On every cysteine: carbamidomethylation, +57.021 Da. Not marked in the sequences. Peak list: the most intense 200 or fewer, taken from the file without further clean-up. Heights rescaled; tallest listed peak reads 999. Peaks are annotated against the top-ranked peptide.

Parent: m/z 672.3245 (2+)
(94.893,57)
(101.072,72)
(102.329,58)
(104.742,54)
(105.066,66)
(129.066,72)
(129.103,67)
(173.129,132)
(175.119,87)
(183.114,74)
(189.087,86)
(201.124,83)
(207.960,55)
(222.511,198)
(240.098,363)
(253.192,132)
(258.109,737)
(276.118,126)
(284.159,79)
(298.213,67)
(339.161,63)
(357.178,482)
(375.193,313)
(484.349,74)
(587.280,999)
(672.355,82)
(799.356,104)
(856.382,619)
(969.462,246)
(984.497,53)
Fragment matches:
  173.129 int. TV-CO
  175.119 y1+
  183.114 int. TV-H2O
  189.087 int. ST
  201.124 int. TV
  258.109 b3-H2O+
  276.118 b3+
  357.178 b4-H2O+
  375.193 b4+
  587.280 y5+
  799.356 y7+
  856.382 y8+
  969.462 b10+
Potential peptides:
#1 SSTVIGPDPDAER 0.99
Modifications: none; Molecular formula: C55H90N16O23; Calculated monoisotopic mass: 1342.6365 Da; Precursor error: -1.5 ppm; Matched intensity: 72%; Source protein: Linoleate diol synthase (SMACR_09193, A0A8S9A3N1); Neutral mass: 1342.634 Da; Residues whose order the peaks leave open: S1-T3, P7-D8, P9-D10, A11-E12

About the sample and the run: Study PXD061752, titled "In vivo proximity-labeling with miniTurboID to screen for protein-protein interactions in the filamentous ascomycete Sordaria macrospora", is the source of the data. Material from Sordaria macrospora was analysed. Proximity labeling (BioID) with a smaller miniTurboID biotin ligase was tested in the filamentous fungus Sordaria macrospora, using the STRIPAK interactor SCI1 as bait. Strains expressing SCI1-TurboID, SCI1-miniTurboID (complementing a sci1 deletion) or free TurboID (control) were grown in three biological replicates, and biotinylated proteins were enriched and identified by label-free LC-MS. Conditions of this sample: material: mycelium, biotin affinity-enriched proteins; medium: Biomalt maize medium. Digestion: trypsin. Data were collected on Q Exactive HF. Where isotope peaks gave a fragment's charge, it was converted to its singly charged m/z.